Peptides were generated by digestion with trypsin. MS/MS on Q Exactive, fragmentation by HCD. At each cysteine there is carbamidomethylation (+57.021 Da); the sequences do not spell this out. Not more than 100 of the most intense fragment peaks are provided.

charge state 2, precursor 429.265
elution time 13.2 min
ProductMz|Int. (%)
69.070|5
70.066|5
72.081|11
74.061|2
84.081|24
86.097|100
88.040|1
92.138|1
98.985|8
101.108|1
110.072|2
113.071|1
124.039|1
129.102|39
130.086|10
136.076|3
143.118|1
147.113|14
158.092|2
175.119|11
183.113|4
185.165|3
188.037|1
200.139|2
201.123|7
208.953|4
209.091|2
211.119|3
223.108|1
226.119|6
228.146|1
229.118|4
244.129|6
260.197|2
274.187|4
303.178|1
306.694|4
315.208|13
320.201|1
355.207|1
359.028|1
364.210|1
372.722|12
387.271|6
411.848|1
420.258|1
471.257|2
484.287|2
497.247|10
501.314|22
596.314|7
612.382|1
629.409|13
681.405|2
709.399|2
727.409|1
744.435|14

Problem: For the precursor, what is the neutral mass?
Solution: 856.515 Da, the result of (m/z minus 1.00728) times 2.

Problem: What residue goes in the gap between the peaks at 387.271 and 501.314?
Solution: Gap: 114.043 | Match: asparagine (N) | Residue mass: 114.043

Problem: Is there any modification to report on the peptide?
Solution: No, none to report.

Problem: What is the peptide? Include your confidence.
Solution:
1. IDKNIVR - 99%

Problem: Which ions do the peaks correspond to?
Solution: 72.081 -> V immonium, 84.081 -> K-NH3 immonium, 86.097 -> L/I immonium, 88.040 -> D immonium, 101.108 -> K immonium, 158.092 -> y1-NH3+, 175.119 -> y1+, 201.123 -> a2+, 229.118 -> b2+, 244.129 -> internal DK, 274.187 -> y2+, 306.694 -> y5-NH3++, 315.208 -> y5++, 364.210 -> y6-NH3++, 372.722 -> y6++, 387.271 -> y3+, 420.258 -> p-H2O++, 471.257 -> b4+, 484.287 -> y4-NH3+, 501.314 -> y4+, 612.382 -> y5-NH3+, 629.409 -> y5+, 727.409 -> y6-NH3+, 744.435 -> y6+

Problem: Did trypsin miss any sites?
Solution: 1; cleavage was missed after K3.

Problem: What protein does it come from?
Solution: Histidine--tRNA ligase (hisS, A3DF35, Acetivibrio thermocellus), residues 251 to 257.

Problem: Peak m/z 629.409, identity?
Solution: mz=629.409; ion=y5+; description=the last 5 residues (KNIVR), charge 1+